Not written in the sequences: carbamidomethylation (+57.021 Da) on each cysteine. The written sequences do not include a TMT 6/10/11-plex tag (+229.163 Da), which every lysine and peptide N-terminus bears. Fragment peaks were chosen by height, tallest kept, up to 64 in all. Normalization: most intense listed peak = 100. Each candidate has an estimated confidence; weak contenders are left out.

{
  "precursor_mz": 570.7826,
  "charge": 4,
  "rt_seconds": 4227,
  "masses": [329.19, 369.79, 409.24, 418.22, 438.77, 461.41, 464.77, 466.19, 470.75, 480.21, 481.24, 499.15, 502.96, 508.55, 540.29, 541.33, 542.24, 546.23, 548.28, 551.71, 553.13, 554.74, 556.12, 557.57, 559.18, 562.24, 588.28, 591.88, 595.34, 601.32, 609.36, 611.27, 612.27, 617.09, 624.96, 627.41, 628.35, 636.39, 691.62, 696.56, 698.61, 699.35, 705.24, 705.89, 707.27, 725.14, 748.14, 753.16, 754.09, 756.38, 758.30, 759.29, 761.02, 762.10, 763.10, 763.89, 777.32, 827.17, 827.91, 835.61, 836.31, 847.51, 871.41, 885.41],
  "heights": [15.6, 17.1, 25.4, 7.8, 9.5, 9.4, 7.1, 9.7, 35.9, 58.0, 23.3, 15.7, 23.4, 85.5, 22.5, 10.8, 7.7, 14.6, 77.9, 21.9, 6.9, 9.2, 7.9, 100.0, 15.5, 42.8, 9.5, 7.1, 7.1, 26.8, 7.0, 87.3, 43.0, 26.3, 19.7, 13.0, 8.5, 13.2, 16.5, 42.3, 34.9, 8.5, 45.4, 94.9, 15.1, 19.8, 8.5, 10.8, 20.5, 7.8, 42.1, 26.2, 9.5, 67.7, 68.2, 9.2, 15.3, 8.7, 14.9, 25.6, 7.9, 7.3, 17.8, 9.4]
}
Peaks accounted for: 409.24 -> y3 +YAR; 480.21 -> y4 +A; 611.27 -> y5 +M; 758.30 -> y6 +F; 871.41 -> y7 +L; 548.28 -> y9 2+ +SH; 617.09 -> y10 2+ +H; 698.61 -> y11 2+ +Y; 763.10 -> y12 2+ +E; 329.19 -> b1 +V; 540.29 -> b3 +PN; 627.41 -> b4 +S; 756.38 -> b5 +E; 885.41 -> b6 +E; 705.24 -> b10 2+; 470.75 -> b10 3+; 762.10 -> b11 2+ +L; 835.61 -> b12 2+ +F; 557.57 -> b12 3+; 609.36 -> b4-H2O; 481.24 -> y4 M+1; 541.33 -> b3 M+1; 612.27 -> y5 M+1; 759.29 -> y6 M+1
Possible peptides:
* VPNSEEYHSHLFMAYAR (99%)
Modified residues: only the fixed ones
Chemical formula: C100[13C]4H151N26[15N]O29S
Mass error: +0.7 ppm
Explained intensity: 56%
Backbone bonds with an ion: 12 of 16
From protein: N-alpha-acetyltransferase 25, NatB auxiliary subunit (NAA25, Q14CX7)
Position in protein: 109-125
Taxon: Homo sapiens
Order not shown by the fragments: P2-N3, S9-H10, Y15-R17

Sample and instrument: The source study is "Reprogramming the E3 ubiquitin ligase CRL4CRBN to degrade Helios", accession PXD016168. The sample comes from Homo sapiens. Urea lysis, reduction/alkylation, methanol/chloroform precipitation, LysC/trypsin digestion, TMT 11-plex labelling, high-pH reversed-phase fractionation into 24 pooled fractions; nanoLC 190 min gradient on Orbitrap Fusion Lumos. Recorded for this sample: run type: fraction series; strain: Jurkat; material: cells; health: T-cell acute lymphoblastic leukemia cell line; time: 4 hours; tmt channels: vehicle (DMSO) x3, ALV1 1 µM, ALV2 1 µM; fraction: 5. Peptides were produced with trypsin as the protease. For these measurements the instrument was Orbitrap Fusion Lumos and fragmentation was done by CID. Low-resolution MS/MS; allow 0.5 m/z on fragment masses.